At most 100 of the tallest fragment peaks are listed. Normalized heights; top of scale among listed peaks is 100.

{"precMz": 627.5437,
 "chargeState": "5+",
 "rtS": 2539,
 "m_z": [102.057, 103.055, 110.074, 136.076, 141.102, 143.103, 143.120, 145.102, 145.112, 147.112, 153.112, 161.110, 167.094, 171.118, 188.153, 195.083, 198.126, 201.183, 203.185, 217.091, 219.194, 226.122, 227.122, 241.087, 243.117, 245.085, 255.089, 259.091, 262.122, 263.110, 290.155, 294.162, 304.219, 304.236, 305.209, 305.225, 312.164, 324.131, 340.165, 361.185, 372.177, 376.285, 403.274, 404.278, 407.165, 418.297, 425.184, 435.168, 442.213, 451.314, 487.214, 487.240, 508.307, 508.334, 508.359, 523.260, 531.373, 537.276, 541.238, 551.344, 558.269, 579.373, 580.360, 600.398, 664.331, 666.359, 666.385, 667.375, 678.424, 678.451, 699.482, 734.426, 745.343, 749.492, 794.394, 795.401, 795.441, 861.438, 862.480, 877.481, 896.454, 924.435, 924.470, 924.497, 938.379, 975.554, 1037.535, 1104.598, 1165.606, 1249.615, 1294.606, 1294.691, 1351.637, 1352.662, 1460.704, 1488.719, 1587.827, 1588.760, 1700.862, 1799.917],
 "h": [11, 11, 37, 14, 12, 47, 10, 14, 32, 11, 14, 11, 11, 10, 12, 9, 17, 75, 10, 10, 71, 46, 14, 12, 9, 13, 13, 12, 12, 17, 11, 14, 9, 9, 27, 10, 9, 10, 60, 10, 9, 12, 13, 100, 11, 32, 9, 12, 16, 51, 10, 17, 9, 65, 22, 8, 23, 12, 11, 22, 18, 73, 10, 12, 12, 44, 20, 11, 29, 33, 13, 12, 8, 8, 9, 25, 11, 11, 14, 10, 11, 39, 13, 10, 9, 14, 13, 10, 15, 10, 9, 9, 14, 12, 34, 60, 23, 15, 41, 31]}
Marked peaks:
451.314 y1
508.334 y2
579.373 y3
678.451 y4
749.492 y5
404.278 b1
551.344 b2
666.385 b3
795.401 b4
924.470 b5
1037.535 b6
1165.606 b7
1351.637 b9
1488.719 b10
1587.827 b11
794.394 b11++
1700.862 b12
1799.917 b13
376.285 a1
324.131 int. EGH
372.177 int. EEL
110.074 immonium H
305.209 intact tag
Shortlist:
1. (+304.21)-VFDEELQEGHVLVVPQNFAVAGK(+304.21) | confident, 99%
Mods: an iTRAQ 8-plex tag on the N-terminus and an iTRAQ 8-plex tag on K23 | Molecular formula: C129[13C]14H225N35[15N]2O41 | Theoretical neutral mass: 3132.7069 Da | Precursor neutral mass: 3132.682 Da | Residues the ladder does not order: E8-G9, V14-F18

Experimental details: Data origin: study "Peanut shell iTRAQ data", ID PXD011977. Source organism: Arachis hypogaea. iTRAQ-labelled peptides pooled, fractionated by high-pH (pH 9.8) reversed-phase HPLC on a Prominence system, fractions analysed on a TripleTOF 5600. The sample: run type: fraction series; material: shell; extract: high-pH reversed-phase peptide fraction; itraq channels: mixed treatment conditions. enzyme=trypsin. Instrument of acquisition: TripleTOF 5600.